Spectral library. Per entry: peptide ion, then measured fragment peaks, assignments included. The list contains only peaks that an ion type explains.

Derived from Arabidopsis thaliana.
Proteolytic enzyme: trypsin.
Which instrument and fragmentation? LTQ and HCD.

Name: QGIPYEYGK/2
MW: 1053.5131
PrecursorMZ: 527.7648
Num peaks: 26
101.071 14 a1
129.102 42 y1-H2O
130.086 17 y1-NH3
136.076 96 immonium Y
147.112 28 y1
158.092 16 a2
168.076 48 b2-H2O
169.061 11 b2-NH3
186.087 58 b2
187.108 21 y2-NH3
204.134 34 y2
233.128 19 int(PY-CO)
261.123 18 int(PY)
271.176 17 a3
281.160 26 b3-H2O
282.143 26 b3-NH3
299.171 46 b3
367.197 49 y3
378.681 75 y6^2
390.165 29 int(PYE)
496.238 23 y4
518.759 40 prec-H2O^2
553.226 10 int(PYEY)
659.302 21 y5
670.324 12 b6-H2O
756.353 100 y6
Confidence: very strong, 99%

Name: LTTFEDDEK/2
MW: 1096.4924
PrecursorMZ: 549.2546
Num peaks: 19
102.055 8 immonium E
120.081 100 immonium F
129.102 88 y1-H2O
130.086 17 y1-NH3
147.112 46 y1
187.144 43 a2
197.128 13 b2-H2O
215.138 23 b2
258.144 19 y2-H2O
276.155 23 y2
298.172 7 b3-H2O
391.180 7 y3
445.240 12 b4-H2O
506.209 10 y4
635.248 15 y5
782.317 19 y6
883.365 35 y7
933.373 7 b8-H2O
984.407 12 y8
Confidence: very strong, 99%